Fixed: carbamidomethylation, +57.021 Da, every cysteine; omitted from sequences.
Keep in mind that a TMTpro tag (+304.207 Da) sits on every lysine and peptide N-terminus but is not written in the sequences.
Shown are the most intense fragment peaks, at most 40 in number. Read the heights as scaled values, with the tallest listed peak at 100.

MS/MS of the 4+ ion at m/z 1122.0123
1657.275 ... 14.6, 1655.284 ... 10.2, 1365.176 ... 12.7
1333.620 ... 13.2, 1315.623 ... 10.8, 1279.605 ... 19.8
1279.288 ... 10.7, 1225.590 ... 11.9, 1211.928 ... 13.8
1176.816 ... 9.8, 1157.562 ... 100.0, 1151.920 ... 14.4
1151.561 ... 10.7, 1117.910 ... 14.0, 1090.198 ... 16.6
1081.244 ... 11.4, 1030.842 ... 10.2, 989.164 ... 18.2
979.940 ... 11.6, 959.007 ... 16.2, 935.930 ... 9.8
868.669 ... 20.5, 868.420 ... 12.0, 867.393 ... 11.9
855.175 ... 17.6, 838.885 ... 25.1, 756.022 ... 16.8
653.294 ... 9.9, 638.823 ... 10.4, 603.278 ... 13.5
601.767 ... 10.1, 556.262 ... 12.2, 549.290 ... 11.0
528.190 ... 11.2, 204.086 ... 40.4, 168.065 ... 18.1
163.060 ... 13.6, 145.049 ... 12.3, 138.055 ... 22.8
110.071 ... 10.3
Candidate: DEGTYTCALHHSGHSPPISSQN[+1216.4229]VTVLR as its M+1 isotope
Est. probability: 0.90
Alternatives: -
Bonds covered: 6 of 26
Organism: Homo sapiens
Neutral mass: 4484.020 Da (M+1 peak)
Order not shown by the fragments: D1-E2, G3-L9, H10-S12, P16-R27
Peak identities:
immonium H: 110.07
HexNAc fragment: 138.06
HexNAc-2H2O: 168.07
HexNAc: 204.09
Hex2HexNAc: 528.19
b2: 549.29
b15 3+: 653.29
b12 2+: 838.89
b13 2+: 867.39
Y1 4+: 868.42
Y1 4+ 13C: 868.67
b14 2+: 935.93
Y1 3+: 1157.56
Y3 3+: 1279.29
b9: 1315.62

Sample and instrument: Organism(s): Homo sapiens. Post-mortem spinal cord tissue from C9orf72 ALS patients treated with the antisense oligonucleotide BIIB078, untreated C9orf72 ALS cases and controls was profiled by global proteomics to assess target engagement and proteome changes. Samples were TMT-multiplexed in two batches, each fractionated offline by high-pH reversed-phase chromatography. The sample: run type: fraction series; material: spinal cord tissue; extract: high-pH reversed-phase peptide fraction; fraction: 62. Peptides were generated by digestion with trypsin. Tandem mass spectra were obtained on Orbitrap Astral by means of HCD fragmentation.